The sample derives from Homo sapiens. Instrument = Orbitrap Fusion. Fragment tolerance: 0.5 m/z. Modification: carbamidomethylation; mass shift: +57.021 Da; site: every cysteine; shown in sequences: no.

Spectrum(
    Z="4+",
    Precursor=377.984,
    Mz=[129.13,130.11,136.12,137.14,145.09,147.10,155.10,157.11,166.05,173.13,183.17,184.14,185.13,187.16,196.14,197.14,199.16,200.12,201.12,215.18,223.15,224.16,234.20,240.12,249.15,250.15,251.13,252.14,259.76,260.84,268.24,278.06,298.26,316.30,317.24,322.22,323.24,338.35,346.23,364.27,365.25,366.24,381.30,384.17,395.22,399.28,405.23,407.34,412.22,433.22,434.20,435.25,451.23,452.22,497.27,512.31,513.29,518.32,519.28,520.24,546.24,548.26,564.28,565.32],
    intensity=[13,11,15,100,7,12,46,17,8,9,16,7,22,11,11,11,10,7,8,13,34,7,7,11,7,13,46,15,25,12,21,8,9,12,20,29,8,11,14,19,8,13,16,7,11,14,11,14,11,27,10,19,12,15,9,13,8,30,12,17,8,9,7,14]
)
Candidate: LK[Label:13C(6)15N(2)]GSGNLEAIHIIK[Label:13C(6)15N(2)] (firm, 99%)
Modifications: a heavy SILAC label on K2 and a heavy SILAC label on K14 | Share of listed intensity explained: 33% | From protein: T-complex protein 1 subunit beta (CCT2, P78371) | Protein positions: 190-203 | Taxon: Homo sapiens | Measured neutral mass: 1507.907 Da
Peak labels:
155.10  y1
268.24  y2
381.30  y3
518.32  y4
250.15  b2
451.23  b5
565.32  b6
137.14  y1-H2O
364.27  y3-NH3
433.22  b5-H2O
548.26  b6-NH3
434.20  b5-H2O+i
519.28  y4+i